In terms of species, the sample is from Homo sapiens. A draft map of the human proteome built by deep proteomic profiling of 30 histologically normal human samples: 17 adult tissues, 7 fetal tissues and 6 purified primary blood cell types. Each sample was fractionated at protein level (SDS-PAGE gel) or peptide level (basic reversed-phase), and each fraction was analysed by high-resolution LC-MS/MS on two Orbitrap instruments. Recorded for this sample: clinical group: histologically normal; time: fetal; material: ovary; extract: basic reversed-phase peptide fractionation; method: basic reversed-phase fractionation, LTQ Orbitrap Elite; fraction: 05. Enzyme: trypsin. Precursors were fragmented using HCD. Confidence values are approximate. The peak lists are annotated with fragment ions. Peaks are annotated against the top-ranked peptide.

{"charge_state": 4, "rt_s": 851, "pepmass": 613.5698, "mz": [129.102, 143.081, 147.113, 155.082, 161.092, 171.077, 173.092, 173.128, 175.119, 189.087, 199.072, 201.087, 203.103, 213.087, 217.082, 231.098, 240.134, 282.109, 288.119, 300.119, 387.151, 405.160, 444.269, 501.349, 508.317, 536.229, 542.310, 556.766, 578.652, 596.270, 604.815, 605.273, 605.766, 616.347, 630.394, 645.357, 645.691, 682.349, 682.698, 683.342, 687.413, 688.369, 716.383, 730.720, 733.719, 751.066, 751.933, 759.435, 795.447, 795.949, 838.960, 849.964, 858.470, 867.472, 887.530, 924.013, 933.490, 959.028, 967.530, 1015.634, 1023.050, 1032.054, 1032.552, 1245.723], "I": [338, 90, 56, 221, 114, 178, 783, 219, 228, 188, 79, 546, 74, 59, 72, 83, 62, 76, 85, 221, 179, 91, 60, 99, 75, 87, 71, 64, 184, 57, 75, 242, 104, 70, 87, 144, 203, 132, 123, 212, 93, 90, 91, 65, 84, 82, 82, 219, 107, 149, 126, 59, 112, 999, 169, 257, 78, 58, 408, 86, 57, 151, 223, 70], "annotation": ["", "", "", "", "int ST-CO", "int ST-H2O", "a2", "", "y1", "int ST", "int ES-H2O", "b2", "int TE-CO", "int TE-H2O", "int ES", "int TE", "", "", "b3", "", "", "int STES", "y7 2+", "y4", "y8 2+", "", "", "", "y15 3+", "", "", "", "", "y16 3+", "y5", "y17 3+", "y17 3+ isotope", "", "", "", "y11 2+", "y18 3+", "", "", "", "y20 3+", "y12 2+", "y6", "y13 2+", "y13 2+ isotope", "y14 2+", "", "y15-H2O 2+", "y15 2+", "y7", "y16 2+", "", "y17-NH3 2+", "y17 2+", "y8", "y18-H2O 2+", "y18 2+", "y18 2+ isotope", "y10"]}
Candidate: AESTESIGSSEKTEKKEEVVKR
Est. probability: 99%
Runners-up: none found
Modifications: none; Monoisotopic mass: 2450.2500 Da; Intensity explained: 70%; Backbone bonds with an ion: 17 of 21; From protein: Regulator of nonsense transcripts 3B (UPF3B, Q9BZI7); Residues: 407-428; Organism: Homo sapiens; Neutral mass: 2450.250 Da; Residues whose order the peaks leave open: A1-E2, T13-E14, V19-K21